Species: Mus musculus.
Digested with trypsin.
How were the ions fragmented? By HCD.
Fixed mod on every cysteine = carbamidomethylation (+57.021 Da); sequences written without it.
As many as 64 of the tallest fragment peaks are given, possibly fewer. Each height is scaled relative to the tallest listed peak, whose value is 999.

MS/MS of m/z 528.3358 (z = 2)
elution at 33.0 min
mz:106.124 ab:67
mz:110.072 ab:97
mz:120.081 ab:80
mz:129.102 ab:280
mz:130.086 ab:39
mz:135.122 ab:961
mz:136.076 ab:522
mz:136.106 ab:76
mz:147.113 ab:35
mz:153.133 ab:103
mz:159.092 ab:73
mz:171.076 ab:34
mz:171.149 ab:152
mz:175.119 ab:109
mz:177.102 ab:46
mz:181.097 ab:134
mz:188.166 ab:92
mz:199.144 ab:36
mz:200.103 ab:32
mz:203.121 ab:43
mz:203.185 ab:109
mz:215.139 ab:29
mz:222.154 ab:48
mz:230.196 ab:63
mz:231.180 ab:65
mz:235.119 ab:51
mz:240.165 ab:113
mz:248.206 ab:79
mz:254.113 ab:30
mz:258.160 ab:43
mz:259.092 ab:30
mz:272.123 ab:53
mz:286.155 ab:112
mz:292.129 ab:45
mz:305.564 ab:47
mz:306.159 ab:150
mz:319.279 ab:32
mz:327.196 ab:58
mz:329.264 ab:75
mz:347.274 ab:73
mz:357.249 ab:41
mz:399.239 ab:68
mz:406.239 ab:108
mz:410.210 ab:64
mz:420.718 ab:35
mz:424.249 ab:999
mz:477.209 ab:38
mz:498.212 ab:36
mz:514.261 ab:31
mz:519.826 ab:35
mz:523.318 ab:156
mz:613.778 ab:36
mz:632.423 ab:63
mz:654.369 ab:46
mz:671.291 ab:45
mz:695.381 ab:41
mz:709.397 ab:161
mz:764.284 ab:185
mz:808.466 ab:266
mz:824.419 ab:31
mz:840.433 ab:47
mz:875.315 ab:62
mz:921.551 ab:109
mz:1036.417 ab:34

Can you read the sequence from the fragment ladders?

At charge 2+, a precursor m/z of 528.3358 gives a neutral mass of 1054.657 Da.

y ladder, starting at 19.018 for water plus a proton, read from the C-terminus:
y1 153.133: +134.115 = K(+6.02)
y2 240.165: +87.032 = S
y3 327.196: +87.031 = S
y4 424.249: +97.053 = P
y5 523.318: +99.069 = V
y6 709.397: +186.079 = W
y7 808.466: +99.069 = V
y8 921.551: +113.085 = L/I
From the end of the y ladder to the whole peptide (MH+): 134.11 = K(+6.02)

Here is the b series, read from the N-terminus and starting from a proton (1.007):
b(n) 248.206: +247.199 = a gap of unknown composition
b(n) 347.274: +99.068 = V
b(n) 632.423: +285.149 = a gap, perhaps E + R, or V + W

Sequence matched: K(+6)LVWVPSSK(+6) (theoretical mass 1054.658 Da). The masses do not tell L from I, so that choice is not read from the ladders.

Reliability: 0.99
Assignments: 135.122 -> y1-H2O; 136.106 -> y1-NH3; 153.133 -> y1; 159.092 -> imm W; 222.154 -> y2-H2O; 230.196 -> b2-H2O; 231.180 -> b2-NH3; 240.165 -> y2; 248.206 -> b2; 254.113 -> int. PSS-H2O; 272.123 -> int. PSS; 319.279 -> a3; 327.196 -> y3; 329.264 -> b3-H2O; 347.274 -> b3; 399.239 -> int. LVW; 406.239 -> y4-H2O; 424.249 -> y4; 519.826 -> p-NH3^2; 523.318 -> y5; 632.423 -> b5; 709.397 -> y6; 808.466 -> y7; 921.551 -> y8